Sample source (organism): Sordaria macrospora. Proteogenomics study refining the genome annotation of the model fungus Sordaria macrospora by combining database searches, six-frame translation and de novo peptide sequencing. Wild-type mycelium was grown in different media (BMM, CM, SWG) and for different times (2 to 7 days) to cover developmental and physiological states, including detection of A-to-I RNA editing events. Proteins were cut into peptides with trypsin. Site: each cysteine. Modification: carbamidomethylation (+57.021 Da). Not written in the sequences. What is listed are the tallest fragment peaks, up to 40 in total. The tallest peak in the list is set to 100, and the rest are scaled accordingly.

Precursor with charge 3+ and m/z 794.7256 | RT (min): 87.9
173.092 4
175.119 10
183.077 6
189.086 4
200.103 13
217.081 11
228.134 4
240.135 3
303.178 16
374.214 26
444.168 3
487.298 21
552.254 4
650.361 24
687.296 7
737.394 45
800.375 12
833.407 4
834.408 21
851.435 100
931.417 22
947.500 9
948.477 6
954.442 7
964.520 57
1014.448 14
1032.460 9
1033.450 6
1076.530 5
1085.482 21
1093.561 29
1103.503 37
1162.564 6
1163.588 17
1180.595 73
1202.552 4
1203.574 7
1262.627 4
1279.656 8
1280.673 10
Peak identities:
* 175.119 = y(1)
* 303.178 = y(3)
* 374.214 = y(4)
* 487.298 = y(5)
* 650.361 = y(6)
* 737.394 = y(7)
* 851.435 = y(8)
* 964.520 = y(9)
* 1093.561 = y(10)
* 1180.595 = y(11)
* 1279.656 = y(12)
* 200.103 = b(2)
* 444.168 = b(4)
* 687.296 = b(6)
* 800.375 = b(7)
* 931.417 = b(8)
* 1032.460 = b(9)
* 1103.503 = b(10)
* 552.254 = b(10)++
* 834.408 = y(8)-NH3
* 947.500 = y(9)-NH3
* 1076.530 = y(10)-NH3
* 1262.627 = y(12)-NH3
* 183.077 = b(2)-NH3
* 1014.448 = b(9)-H2O
* 1085.482 = b(10)-H2O
* 173.092 = int TA
* 189.086 = int SE-CO
* 217.081 = int SE
* 228.134 = int LN
Match: AQDEKDLMTAVSELNSYLAGAR
Confidence: 0.99
Could also be: none
Modifications: none
Precursor mass error: +0.7 ppm
Cleavages seen: 17 of 21
From protein: CNH domain-containing protein (SMACR_02300, A0A8S9A1D7)
Taxon: Sordaria macrospora
Order taken from the database: A1-Q2, D3-E4, K5-D6, G20-A21